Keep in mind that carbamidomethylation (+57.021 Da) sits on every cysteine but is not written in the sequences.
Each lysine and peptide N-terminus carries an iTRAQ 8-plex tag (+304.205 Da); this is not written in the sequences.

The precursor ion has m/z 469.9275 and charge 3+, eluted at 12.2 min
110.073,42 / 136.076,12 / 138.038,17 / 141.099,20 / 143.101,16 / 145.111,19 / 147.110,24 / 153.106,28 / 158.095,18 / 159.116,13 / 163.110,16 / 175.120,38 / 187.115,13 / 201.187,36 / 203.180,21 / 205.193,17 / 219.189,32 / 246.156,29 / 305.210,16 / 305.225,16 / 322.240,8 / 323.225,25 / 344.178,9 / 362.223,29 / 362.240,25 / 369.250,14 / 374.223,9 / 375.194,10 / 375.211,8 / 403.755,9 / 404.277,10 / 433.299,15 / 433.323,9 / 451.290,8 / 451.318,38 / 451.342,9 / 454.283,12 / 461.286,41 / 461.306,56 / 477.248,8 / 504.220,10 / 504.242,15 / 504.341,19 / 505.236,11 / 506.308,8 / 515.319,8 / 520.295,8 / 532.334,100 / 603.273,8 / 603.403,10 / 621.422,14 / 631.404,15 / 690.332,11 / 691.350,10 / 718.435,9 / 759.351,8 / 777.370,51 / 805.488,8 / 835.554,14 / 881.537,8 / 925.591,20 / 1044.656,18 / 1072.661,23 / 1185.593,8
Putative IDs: {"GVAVSSVEEAR": 0.99}
Modified residues: only the fixed ones; Molecular formula: C52[13C]7H102N17[15N]O21; Calculated monoisotopic mass: 1406.7672 Da; Error: -4.6 ppm; Share of listed intensity explained: 35%; Cleavages seen: 9 of 10; Observed mass: 1406.761 Da; Residues the ladder does not order: S6-V7
Matched peaks:
y1 175.120
y2 246.156
y3 375.194
y4 504.242
y6 690.332
y7 777.370
b1 362.240
b2 461.306
b3 532.334
b4 631.404
b5 718.435
y1-NH3 158.095
y7-H2O 759.351
a3 504.341
cleaved tag 305.210

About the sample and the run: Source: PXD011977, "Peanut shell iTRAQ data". The sample under study is from Arachis hypogaea. Recorded for this sample: run type: fraction series; material: shell; extract: high-pH reversed-phase peptide fraction; itraq channels: mixed treatment conditions. Protease for the digest: trypsin. Spectrometer: TripleTOF 5600.